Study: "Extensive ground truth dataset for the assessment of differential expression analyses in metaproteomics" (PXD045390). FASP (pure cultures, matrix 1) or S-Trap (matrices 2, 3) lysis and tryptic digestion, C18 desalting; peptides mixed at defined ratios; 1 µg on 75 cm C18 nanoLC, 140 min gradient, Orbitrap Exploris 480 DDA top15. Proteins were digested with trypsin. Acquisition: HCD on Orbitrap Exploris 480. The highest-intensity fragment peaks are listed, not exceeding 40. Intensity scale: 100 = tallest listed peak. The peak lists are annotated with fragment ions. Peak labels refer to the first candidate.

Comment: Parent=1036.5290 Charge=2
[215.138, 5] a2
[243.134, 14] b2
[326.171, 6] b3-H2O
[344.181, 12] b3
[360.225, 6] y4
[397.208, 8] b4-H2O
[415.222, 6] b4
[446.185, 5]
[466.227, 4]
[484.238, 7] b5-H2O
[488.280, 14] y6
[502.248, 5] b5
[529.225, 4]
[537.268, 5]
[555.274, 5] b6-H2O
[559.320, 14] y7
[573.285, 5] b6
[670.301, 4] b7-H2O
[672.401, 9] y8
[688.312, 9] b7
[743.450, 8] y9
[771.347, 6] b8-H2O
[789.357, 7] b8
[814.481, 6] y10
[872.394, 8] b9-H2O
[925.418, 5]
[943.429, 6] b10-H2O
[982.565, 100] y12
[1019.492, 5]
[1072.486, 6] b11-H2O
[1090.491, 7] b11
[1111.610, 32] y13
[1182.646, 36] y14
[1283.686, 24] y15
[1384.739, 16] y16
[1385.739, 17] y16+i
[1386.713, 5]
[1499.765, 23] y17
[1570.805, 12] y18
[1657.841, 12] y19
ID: LETASADTTAEPAAALAGAGGVK, probability 99%
Calculated monoisotopic mass: 2071.0433 Da
Share of listed intensity explained: 93%
Backbone bonds with an ion: 16 of 22
Organism: Rhizobium johnstonii
Neutral mass: 2071.043 Da
Order not fixed by the main ion series: L1-E2, P12-A13, G18-A19, G20-K23